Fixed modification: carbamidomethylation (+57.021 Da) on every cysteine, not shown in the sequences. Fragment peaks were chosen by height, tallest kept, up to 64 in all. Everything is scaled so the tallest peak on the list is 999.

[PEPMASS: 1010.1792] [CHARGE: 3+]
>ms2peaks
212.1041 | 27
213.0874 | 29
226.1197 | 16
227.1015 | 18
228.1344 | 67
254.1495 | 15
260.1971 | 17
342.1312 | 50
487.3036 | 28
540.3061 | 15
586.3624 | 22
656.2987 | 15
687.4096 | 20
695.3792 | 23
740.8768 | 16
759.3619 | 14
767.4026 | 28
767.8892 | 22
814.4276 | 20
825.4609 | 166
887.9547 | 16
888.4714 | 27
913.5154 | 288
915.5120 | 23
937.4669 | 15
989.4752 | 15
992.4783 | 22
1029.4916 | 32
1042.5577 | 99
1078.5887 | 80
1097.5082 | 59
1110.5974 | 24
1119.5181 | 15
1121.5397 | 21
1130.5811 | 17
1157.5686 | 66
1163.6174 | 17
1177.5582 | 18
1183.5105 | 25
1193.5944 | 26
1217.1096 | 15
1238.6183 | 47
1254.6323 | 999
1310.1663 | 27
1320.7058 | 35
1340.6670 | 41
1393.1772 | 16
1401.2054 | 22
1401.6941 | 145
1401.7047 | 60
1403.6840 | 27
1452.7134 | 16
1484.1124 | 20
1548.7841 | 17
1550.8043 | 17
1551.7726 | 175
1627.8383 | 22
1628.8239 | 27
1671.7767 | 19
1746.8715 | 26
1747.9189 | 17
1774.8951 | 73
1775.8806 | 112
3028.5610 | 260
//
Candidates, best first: {"VQQELARPGVLECFFPDEPETVAQIR": "confident"}
Modified residues: only the fixed ones
Monoisotopic mass: 3027.5124 Da
Mass error: +1.1 ppm
Matched intensity: 59%
Bond coverage: 13 of 25
Protein match: Glutathione synthetase (gss, F1RC64)
Position in protein: 308-333
Precursor neutral mass: 3027.516 Da
Order not fixed by the main ion series: V1-Q2, Q3-R7, P8-V10, L11-E12, P19-E20, A23-R26
Explained peaks:
- int PD, 213.0874
- int EP, 227.1015
- b2, 228.1344
- int PGV, 254.1495
- int PDE, 342.1312
- y4, 487.3036
- y5, 586.3624
- y6, 687.4096
- b13++, 740.8768
- b14++, 814.4276
- b7, 825.4609
- b15++, 887.9547
- y8, 913.5154
- y9, 1042.5577
- b10, 1078.5887
- y10, 1157.5686
- y11, 1254.6323
- b12, 1320.7058
- y24++, 1401.2054
- y12, 1401.7047
- y13, 1548.7841
- b14, 1627.8383
- b15, 1774.8951

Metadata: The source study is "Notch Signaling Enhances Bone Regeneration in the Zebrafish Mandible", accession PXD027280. The sample was sourced from Danio rerio. Sample conditions: material: regenerating mandible tissue. The protease here was trypsin. Analysis was carried out on Q Exactive HF. Fragments with a clear isotope pattern were recalculated as singly charged ions.